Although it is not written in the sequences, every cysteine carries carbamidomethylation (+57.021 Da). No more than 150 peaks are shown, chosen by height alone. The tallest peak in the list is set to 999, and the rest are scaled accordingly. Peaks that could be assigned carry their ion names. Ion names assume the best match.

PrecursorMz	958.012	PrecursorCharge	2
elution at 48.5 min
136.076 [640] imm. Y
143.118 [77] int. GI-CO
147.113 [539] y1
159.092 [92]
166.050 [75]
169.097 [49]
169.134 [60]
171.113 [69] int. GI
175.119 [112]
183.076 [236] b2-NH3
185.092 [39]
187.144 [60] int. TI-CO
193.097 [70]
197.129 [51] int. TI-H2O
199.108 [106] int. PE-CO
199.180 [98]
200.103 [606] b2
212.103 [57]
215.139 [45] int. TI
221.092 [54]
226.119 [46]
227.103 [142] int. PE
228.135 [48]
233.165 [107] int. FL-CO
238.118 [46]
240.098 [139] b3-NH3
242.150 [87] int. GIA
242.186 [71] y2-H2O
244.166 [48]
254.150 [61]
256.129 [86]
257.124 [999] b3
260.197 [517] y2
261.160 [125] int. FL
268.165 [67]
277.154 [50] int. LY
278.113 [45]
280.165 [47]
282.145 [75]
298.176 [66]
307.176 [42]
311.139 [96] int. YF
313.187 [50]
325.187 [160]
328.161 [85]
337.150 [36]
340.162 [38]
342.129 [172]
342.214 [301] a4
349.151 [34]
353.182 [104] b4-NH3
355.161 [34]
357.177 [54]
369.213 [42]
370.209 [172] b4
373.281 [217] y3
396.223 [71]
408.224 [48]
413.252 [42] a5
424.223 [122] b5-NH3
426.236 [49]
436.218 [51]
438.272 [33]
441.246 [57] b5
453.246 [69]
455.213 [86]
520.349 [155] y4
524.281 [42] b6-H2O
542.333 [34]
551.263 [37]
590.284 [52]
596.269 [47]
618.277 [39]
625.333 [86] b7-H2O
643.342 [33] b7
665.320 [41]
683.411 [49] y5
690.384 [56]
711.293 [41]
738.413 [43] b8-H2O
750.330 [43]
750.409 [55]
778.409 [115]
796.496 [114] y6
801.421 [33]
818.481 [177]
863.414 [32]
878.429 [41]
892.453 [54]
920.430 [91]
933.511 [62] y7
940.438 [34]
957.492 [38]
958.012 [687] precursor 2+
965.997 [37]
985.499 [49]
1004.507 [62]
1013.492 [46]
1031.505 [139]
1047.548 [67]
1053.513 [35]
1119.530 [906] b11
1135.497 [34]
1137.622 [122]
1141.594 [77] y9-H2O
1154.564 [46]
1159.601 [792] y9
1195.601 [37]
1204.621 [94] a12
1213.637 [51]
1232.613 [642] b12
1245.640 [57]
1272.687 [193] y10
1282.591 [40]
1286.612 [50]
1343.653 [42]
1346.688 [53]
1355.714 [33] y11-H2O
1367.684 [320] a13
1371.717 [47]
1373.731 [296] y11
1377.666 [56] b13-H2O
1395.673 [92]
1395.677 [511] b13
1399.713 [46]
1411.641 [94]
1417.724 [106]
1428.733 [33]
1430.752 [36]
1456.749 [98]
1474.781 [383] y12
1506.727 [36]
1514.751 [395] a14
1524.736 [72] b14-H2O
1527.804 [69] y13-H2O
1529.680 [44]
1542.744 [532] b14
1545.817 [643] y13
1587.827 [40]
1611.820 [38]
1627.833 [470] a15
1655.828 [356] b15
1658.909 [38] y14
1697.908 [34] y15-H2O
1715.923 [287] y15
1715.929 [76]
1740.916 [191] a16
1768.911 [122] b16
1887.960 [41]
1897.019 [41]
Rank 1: AQGIATTIPEDLYFLIK, carrying a sodium ion in place of a proton (+21.982 Da) at an undetermined site, 90%
Source protein: 40S ribosomal protein S15 (PF3D7_1358800, Q8IDB0)
Taxon: Plasmodium falciparum
Neutral mass: 1914.009 Da

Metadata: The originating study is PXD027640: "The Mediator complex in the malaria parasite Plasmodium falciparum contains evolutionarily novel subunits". The origin of the sample is Plasmodium falciparum 3D7. Protein cleavage by trypsin. Instrument: Q Exactive.